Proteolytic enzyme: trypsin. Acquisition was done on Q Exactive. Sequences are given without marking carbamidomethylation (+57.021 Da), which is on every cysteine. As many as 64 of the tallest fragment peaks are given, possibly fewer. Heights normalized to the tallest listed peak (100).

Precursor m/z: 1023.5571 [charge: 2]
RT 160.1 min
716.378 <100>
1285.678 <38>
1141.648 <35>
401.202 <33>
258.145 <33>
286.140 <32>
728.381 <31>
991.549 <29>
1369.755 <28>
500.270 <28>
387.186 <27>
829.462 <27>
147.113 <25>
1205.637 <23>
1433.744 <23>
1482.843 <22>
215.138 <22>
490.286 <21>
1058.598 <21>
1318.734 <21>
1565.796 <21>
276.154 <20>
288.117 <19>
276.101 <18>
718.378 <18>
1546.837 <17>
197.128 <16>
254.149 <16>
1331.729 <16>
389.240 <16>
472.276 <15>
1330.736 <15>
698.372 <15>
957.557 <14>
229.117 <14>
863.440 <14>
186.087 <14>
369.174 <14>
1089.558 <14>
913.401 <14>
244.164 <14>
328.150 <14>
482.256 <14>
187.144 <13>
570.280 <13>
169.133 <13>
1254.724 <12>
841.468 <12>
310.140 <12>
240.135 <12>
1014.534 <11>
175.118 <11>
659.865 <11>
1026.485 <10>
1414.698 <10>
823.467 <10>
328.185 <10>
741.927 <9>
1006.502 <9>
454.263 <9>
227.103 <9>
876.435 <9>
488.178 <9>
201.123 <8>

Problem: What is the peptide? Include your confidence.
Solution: LTGEVLDIM(+15.99)TKLPETIEK (confidence 0.99)

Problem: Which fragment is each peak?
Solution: y(6) (716.378); y(10)-CH4SO (1141.648); b(4) (401.202); y(2)-H2O (258.145); int(GEV) (286.140); b(7) (728.381); parent-CH4SO^2 (991.549); y(12)-CH4SO (1369.755); b(5) (500.270); int(TGEV) (387.186); y(7) (829.462); y(1) (147.113); y(10) (1205.637); y(12) (1433.744); y(13)-CH4SO (1482.843); b(2) (215.138); y(4) (490.286); y(9) (1058.598); y(11) (1318.734); y(2) (276.154); int(TGE) (288.117); y(13) (1546.837); b(2)-H2O (197.128); b(3)-H2O (254.149); b(12) 13C (1331.729); y(3) (389.240); y(4)-H2O (472.276); b(12) (1330.736); y(6)-H2O (698.372); y(8) (957.557); int(EV) (229.117); b(10) (1089.558); a(3) (244.164); int(PET) (328.150); b(5)-H2O (482.256); a(2) (187.144); int(PETIE) (570.280); y(11)-CH4SO (1254.724); b(8) (841.468); int(PET-H2O) (310.140); parent-H2O^2 (1014.534); y(11)^2 (659.865); y(14)^2 (823.467); int(VLD) (328.185); int(PE) (227.103); int(EV-CO) (201.123)